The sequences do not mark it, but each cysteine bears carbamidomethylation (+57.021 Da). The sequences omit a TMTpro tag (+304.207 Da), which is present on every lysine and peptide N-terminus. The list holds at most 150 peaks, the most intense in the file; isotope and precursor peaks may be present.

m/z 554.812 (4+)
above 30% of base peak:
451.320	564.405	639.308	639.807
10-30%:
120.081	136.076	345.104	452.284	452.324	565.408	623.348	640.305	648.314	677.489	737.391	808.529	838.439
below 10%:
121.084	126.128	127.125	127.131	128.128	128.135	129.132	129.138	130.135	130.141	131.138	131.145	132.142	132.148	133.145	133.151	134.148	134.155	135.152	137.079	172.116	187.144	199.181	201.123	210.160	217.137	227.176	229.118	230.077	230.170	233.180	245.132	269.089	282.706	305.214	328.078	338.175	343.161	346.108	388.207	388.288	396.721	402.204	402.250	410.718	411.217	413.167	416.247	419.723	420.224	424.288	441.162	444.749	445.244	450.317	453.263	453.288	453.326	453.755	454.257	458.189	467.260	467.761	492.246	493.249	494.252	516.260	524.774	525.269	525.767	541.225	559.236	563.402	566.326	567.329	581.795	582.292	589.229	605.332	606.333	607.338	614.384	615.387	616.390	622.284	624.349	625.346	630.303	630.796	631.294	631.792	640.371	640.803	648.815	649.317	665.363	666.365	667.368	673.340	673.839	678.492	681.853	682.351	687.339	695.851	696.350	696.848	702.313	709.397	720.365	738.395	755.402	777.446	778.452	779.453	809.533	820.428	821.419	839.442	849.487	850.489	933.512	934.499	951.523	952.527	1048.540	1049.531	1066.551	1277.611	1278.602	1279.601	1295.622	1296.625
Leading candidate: FNGNTLDNDIMLIK 99%
PTMs: only the fixed ones | Molecular formula: C86[13C]14H164N20[15N]4O29S | Bonds covered: 12 of 13 | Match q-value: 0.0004 | Taxon: Sus scrofa | Observed mass: 2215.219 Da
Ions assigned: 120.08: imm. F | 121.08: imm. F 13C | 126.13: tag reporter | 127.13: tag reporter | 127.13: tag reporter | 128.13: tag reporter | 128.14: tag reporter | 129.13: tag reporter | 129.14: tag reporter | 130.14: tag reporter | 130.14: tag reporter | 131.14: tag reporter | 131.15: tag reporter | 132.14: tag reporter | 132.15: tag reporter | 133.15: tag reporter | 133.15: tag reporter | 134.15: tag reporter | 134.16: tag reporter | 135.15: tag reporter | 199.18: internal LI-CO | 201.12: internal LD-CO | 217.14: internal IM-CO | 227.18: internal LI | 229.12: internal LD | 230.08: internal DN | 245.13: internal IM | 282.71: y2^2+ | 305.21: whole tag | 343.16: internal LDN | 345.10: internal DND | 346.11: internal DND 13C | 424.29: a1 | 451.32: y1 | 452.28: b1 | 452.32: y1 13C | 453.29: b1 13C | 453.33: y1 13C2 | 458.19: internal LDND | 564.41: y2 | 565.41: y2 13C | 566.33: b2 | 567.33: b2 13C | 605.33: b3-H2O | 623.35: b3 | 624.35: b3 13C | 625.35: b3 13C2 | 677.49: y3 | 678.49: y3 13C | 709.40: a4 | 720.37: b4-NH3 | 737.39: b4 | 738.40: b4 13C | 808.53: y4 | 809.53: y4 13C | 820.43: b5-H2O | 821.42: b5-NH3 | 838.44: b5 | 839.44: b5 13C | 933.51: b6-H2O | 934.50: b6-NH3 | 951.52: b6 | 952.53: b6 13C | 1048.54: b7-H2O | 1049.53: b7-NH3 | 1066.55: b7 | 1277.61: b9-H2O | 1278.60: b9-NH3 | 1279.60: b9-NH3 13C | 1295.62: b9 | 1296.63: b9 13C

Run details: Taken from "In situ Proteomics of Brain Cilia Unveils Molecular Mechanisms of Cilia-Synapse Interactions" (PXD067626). The sample derives from Mus musculus. Recorded for this sample: extract: streptavidin-enriched biotinylated proteins; fraction: fraction 8. Cleavage enzyme: trypsin. Fragmentation was done with HCD.